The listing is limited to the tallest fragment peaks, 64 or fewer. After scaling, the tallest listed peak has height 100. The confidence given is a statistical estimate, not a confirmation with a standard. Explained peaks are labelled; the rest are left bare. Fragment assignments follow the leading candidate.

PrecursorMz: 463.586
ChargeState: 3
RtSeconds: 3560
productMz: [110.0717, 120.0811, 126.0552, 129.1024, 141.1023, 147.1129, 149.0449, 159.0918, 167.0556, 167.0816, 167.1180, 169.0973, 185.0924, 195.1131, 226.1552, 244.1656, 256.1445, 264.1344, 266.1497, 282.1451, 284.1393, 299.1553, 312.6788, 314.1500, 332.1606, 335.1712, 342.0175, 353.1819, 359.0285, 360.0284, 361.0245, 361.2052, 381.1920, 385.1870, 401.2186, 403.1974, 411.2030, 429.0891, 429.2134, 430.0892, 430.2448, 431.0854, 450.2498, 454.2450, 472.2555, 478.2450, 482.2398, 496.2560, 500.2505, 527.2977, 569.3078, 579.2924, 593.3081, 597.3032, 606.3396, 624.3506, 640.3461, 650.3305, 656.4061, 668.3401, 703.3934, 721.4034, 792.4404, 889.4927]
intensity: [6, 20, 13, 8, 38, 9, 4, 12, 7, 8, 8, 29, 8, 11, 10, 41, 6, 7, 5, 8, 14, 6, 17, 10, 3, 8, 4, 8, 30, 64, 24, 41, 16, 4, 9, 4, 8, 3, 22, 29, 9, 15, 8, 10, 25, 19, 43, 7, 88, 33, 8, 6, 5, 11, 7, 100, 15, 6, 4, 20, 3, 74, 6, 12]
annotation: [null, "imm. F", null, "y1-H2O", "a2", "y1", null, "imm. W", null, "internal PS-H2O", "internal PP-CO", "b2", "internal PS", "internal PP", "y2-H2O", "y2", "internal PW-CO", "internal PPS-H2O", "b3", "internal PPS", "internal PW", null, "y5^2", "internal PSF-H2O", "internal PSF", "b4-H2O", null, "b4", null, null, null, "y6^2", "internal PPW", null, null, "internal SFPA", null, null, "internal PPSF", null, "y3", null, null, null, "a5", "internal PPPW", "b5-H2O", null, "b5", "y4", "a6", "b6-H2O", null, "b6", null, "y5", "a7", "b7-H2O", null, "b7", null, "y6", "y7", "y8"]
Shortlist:
1. APPSFPAPPPWPK - 98%
PTMs: none; Explained intensity: 76%; Cleavages seen: 11 of 12; Observed mass: 1387.736 Da

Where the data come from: Sample source (organism): Homo sapiens. The sample: strain: HEK293; material: cells; fraction: 04. Enzymatic digestion was performed using trypsin. Fragmentation was carried out by HCD.